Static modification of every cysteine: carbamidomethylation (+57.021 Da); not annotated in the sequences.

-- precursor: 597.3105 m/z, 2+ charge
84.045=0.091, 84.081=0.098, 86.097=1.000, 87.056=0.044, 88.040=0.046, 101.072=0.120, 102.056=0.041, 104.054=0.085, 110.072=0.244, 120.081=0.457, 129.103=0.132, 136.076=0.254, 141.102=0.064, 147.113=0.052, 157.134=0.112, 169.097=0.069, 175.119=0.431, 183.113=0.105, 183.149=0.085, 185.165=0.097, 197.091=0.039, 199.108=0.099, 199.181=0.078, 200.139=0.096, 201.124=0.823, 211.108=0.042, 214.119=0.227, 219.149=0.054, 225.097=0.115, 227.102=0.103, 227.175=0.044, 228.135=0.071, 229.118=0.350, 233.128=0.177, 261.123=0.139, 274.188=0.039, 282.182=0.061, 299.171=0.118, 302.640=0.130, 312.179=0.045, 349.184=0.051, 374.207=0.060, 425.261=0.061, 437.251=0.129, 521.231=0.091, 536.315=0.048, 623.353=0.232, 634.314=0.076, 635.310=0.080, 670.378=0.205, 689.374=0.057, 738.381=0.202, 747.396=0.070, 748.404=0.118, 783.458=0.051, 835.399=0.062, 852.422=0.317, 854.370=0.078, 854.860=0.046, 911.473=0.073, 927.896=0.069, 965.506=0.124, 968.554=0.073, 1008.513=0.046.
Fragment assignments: 175.119 -> y1 +R | 274.188 -> y2 +V | 437.251 -> y3 +Y | 536.315 -> y4 +V | 623.353 -> y5 +S | 312.179 -> y5++ | 738.381 -> y6 +D | 852.422 -> y7 +N | 965.506 -> y8 +L | 229.118 -> b2 +DL | 835.399 -> y7-NH3 | 211.108 -> b2-H2O | 88.040 -> a1 | 201.124 -> a2 | 199.181 -> internal LL-CO | 200.139 -> internal LN-CO | 227.175 -> internal LL | 228.135 -> internal LN | 86.097 -> L/I immonium | 87.056 -> N immonium | 136.076 -> Y immonium
Possible identities:
1. DLLNDSVYVR (secure)
Modified residues: none | Error: -2.0 ppm | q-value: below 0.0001 | Protein match: Stress-induced-phosphoprotein 1 (EmuJ_000264900, A0A087W2F4) | Protein positions: 178-187

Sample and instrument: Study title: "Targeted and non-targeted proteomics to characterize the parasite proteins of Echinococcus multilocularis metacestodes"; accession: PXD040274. Organism(s): Echinococcus multilocularis. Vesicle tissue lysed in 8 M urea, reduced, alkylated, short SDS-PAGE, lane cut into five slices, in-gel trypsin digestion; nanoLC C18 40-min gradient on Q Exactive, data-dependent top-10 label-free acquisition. Conditions of this sample: material: metacestode vesicle tissue; method: nanoLC C18, Q Exactive, data-dependent label-free. The enzyme used for digestion was trypsin. Ion dissociation was performed by HCD.